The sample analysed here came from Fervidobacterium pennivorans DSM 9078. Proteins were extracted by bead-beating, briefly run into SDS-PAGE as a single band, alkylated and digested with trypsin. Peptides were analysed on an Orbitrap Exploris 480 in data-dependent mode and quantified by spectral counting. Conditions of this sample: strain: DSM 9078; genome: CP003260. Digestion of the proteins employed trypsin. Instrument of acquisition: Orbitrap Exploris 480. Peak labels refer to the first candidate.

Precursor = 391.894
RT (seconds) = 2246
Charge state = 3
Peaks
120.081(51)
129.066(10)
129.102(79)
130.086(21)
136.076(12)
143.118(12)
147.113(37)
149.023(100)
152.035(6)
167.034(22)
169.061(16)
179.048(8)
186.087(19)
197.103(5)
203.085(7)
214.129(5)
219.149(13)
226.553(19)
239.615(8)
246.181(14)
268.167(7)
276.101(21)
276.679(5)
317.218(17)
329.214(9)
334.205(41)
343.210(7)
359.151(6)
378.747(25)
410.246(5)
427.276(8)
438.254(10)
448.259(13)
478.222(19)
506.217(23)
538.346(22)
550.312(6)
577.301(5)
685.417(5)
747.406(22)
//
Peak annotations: y1 at 147.11, y2 at 246.18, y3 at 317.22, y4 at 448.26, y5 at 577.30, y7 at 747.41, y8 2+ at 438.25, b2 at 186.09, y1-H2O at 129.10, y1-NH3 at 130.09, y10-NH3 2+ at 550.31, b2-NH3 at 169.06
Putative peptide: GQIKGLEMAVK (99%)
Mods: none
Molecular formula: C51H92N14O15S
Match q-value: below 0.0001
Measured neutral mass: 1172.660 Da
Residues the ladder does not order: G1-Q2, G5-L6